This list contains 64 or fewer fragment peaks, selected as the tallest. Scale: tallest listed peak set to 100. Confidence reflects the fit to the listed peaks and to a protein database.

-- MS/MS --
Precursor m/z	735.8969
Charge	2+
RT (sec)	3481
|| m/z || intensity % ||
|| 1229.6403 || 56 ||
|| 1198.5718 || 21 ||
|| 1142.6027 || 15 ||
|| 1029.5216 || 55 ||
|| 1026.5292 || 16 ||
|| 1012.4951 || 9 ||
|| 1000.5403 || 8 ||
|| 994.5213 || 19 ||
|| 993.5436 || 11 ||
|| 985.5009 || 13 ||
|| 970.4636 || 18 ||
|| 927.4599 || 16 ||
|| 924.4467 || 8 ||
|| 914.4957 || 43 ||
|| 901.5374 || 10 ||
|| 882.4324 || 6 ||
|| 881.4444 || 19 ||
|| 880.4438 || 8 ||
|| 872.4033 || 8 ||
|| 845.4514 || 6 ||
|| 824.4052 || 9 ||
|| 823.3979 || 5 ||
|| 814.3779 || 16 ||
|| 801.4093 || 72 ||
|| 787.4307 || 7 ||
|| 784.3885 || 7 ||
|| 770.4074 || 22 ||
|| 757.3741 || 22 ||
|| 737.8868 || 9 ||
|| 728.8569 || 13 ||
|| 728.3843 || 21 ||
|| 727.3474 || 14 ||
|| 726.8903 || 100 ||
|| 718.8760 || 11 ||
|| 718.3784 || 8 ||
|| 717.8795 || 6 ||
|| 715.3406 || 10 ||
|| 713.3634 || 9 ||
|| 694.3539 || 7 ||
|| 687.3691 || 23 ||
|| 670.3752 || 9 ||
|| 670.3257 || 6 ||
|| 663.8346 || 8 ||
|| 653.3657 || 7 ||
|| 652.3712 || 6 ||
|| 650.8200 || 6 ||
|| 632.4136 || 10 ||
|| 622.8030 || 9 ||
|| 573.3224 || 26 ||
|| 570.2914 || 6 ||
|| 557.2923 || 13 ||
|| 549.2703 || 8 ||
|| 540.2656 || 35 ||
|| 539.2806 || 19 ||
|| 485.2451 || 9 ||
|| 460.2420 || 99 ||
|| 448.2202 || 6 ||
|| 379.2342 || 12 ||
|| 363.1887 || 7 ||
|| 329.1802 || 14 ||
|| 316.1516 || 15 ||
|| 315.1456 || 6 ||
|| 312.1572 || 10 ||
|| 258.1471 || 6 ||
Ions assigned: 726.8903 [precursor-H2O^2]; 460.2420 [y4]; 801.4093 [y7]; 1229.6403 [y11]; 1029.5216 [y9]; 914.4957 [y8]; 540.2656 [b5-NH3]; 573.3224 [y5]; 687.3691 [y6]; 881.4444 [b8-NH3]; 539.2806 [b5-H2O]; 994.5213 [b9-NH3]; 1142.6027 [y10]; 316.1516 [internal-SLD]; 329.1802 [b3]; 557.2923 [b5]; 993.5436 [b9-H2O]; 312.1572 [b3-NH3]; 670.3752 [b6]; 1012.4951 [y9-NH3]; 880.4438 [b8-H2O]; 784.3885 [y7-NH3]; 363.1887 [y3]; 258.1471 [y2-H2O]; 652.3712 [b6-H2O]
Best hit: QLSLDINNLPSEK
How sure: 99%
Alternatives: none close
Elemental formula: C63H107N17O23 | Monoisotopic mass: 1469.7726 Da | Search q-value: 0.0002 | Neutral mass: 1469.779 Da

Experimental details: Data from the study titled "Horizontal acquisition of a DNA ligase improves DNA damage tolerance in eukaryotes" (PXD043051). The analysed material came from Adineta vaga. Recorded for this sample: material: whole animal soluble protein extract. The digesting enzyme was trypsin. The peptides were measured on timsTOF Pro.